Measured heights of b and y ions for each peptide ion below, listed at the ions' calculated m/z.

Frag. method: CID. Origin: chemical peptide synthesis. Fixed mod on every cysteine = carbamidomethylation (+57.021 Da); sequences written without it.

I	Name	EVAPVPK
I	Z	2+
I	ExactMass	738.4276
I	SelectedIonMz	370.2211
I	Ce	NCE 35
| M/Z | relative abundance | assignment |
| :--- | :--- | :--- |
| 147.113 | 0.015 | y1+ |
| 220.647 | 0.156 | y4++ |
| 229.118 | 0.023 | b2+ |
| 244.166 | 1.000 | y2+ |
| 256.166 | 0.209 | y5++ |
| 300.155 | 0.005 | b3+ |
| 305.700 | 0.001 | y6++ |
| 343.234 | 0.210 | y3+ |
| 397.208 | 0.001 | b4+ |
| 440.287 | 0.620 | y4+ |
| 496.277 | 0.004 | b5+ |
| 511.324 | 0.183 | y5+ |
| 610.392 | 0.001 | y6+ |
END

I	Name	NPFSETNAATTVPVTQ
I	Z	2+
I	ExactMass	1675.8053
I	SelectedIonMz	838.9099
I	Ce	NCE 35
| M/Z | relative abundance | assignment |
| :--- | :--- | :--- |
| 248.124 | 0.053 | y2+ |
| 347.193 | 0.004 | y3+ |
| 359.171 | 0.006 | b3+ |
| 444.245 | 1.000 | y4+ |
| 446.203 | 0.013 | b4+ |
| 543.314 | 0.085 | y5+ |
| 575.246 | 0.018 | b5+ |
| 644.361 | 0.055 | y6+ |
| 676.294 | 0.012 | b6+ |
| 745.409 | 0.203 | y7+ |
| 790.337 | 0.032 | b7+ |
| 816.446 | 0.077 | y8+ |
| 861.374 | 0.039 | b8+ |
| 887.483 | 0.018 | y9+ |
| 932.411 | 0.322 | b9+ |
| 1001.526 | 0.014 | y10+ |
| 1033.458 | 0.101 | b10+ |
| 1102.574 | 0.017 | y11+ |
| 1134.506 | 0.066 | b11+ |
| 1231.616 | 0.007 | y12+ |
| 1233.575 | 0.950 | b12+ |
| 1318.649 | 0.016 | y13+ |
| 1330.627 | 0.004 | b13+ |
| 1429.696 | 0.059 | b14+ |
| 1530.743 | 0.024 | b15+ |
END

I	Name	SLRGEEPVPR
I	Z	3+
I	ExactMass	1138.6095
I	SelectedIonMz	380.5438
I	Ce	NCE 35
| M/Z | relative abundance | assignment |
| :--- | :--- | :--- |
| 136.589 | 0.008 | y2++ |
| 175.119 | 0.019 | y1+ |
| 179.116 | 0.001 | b3++ |
| 186.124 | 0.003 | y3++ |
| 201.123 | 0.058 | b2+ |
| 207.627 | 0.003 | b4++ |
| 234.650 | 1.000 | y4++ |
| 272.148 | 0.655 | b5++ |
| 272.172 | 0.655 | y2+ |
| 299.171 | 0.015 | y5++ |
| 336.669 | 0.849 | b6++ |
| 357.224 | 0.021 | b3+ |
| 371.240 | 0.103 | y3+ |
| 385.196 | 0.122 | b7++ |
| 392.203 | 0.003 | y7++ |
| 414.246 | 0.007 | b4+ |
| 434.730 | 0.390 | b8++ |
| 468.293 | 0.990 | y4+ |
| 470.254 | 0.172 | y8++ |
| 483.256 | 0.006 | b9++ |
| 526.796 | 0.025 | y9++ |
| 543.289 | 0.093 | b5+ |
| 597.336 | 0.015 | y5+ |
| 672.331 | 0.401 | b6+ |
| 726.378 | 0.005 | y6+ |
| 769.384 | 0.006 | b7+ |
| 783.400 | 0.001 | y7+ |
| 868.452 | 0.003 | b8+ |
END

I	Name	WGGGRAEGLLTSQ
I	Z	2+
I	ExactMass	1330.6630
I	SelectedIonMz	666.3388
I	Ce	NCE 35
| M/Z | relative abundance | assignment |
| :--- | :--- | :--- |
| 234.108 | 0.303 | y2+ |
| 244.108 | 0.013 | b2+ |
| 293.148 | 0.001 | b6++ |
| 301.130 | 0.010 | b3+ |
| 335.156 | 0.258 | y3+ |
| 358.151 | 0.003 | b4+ |
| 386.180 | 0.011 | b8++ |
| 442.722 | 0.012 | b9++ |
| 448.240 | 0.310 | y4+ |
| 499.264 | 0.046 | b10++ |
| 514.252 | 0.068 | b5+ |
| 516.278 | 0.003 | y10++ |
| 544.788 | 0.038 | y11++ |
| 549.788 | 0.109 | b11++ |
| 561.324 | 0.065 | y5+ |
| 573.299 | 0.028 | y12++ |
| 585.289 | 0.107 | b6+ |
| 593.304 | 0.209 | b12++ |
| 618.346 | 0.178 | y6+ |
| 714.332 | 0.278 | b7+ |
| 747.388 | 0.058 | y7+ |
| 771.353 | 0.065 | b8+ |
| 818.425 | 0.044 | y8+ |
| 884.437 | 0.716 | b9+ |
| 974.527 | 0.010 | y9+ |
| 997.521 | 1.000 | b10+ |
| 1031.548 | 0.022 | y10+ |
| 1088.569 | 0.044 | y11+ |
| 1098.569 | 0.642 | b11+ |
| 1145.591 | 0.035 | y12+ |
| 1185.601 | 0.337 | b12+ |
END